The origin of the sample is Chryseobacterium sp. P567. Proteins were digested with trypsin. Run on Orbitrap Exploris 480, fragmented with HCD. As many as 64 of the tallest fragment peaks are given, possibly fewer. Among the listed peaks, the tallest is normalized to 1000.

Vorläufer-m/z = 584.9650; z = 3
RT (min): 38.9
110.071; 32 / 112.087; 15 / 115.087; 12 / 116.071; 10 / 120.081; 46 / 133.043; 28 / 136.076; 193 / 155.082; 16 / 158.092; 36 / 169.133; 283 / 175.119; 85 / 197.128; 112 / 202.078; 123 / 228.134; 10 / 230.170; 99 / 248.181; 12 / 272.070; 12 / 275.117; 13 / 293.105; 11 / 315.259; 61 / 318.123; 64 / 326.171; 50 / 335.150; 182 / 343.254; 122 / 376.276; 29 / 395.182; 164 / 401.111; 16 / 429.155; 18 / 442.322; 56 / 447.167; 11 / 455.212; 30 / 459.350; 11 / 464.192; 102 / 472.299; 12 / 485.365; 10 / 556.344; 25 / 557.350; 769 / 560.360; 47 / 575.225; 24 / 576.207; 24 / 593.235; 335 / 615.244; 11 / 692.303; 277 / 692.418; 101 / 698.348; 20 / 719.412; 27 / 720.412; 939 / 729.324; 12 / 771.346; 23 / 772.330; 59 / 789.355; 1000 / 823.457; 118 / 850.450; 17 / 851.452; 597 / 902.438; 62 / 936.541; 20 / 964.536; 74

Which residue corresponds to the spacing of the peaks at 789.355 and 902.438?
gap=113.083; residue=leucine or isoleucine (L/I); residue mass=113.084

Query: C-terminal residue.
Arginine, R.

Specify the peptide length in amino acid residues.
12 residues.

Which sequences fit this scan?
{"(tmt)-IVDYMLPVEEC(cam)R": "secure, 99%"}

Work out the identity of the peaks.
112.09 imm. R-NH3; 133.04 imm. C(cam); 136.08 imm. Y; 158.09 y1-NH3; 169.13 int(PV-CO); 175.12 y1; 197.13 int(PV); 230.17 cleaved tag; 315.26 a1; 318.12 y2-NH3; 326.17 int(PVE); 335.15 y2; 343.25 b1; 395.18 y6²⁺; 442.32 b2; 447.17 y3-NH3; 455.21 int(PVEE); 464.19 y3; 557.35 b3; 575.23 y4-H2O; 576.21 y4-NH3; 593.24 y4; 615.24 int(PVEEC(cam)); 692.30 y5; 692.42 a4; 720.41 b4; 771.35 y6-H2O; 772.33 y6-NH3; 789.36 y6; 823.46 a5; 851.45 b5; 902.44 y7; 936.54 a6; 964.54 b6

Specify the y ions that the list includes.
y1, y2, y3, y4, y5, y6 and y7.

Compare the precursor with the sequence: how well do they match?
The deviation from the calculated m/z of 584.9669 is -3.3 ppm.

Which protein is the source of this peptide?
Uncharacterized protein (EU348_05625, A0A411DK28, Chryseobacterium indologenes), residues 8 to 19.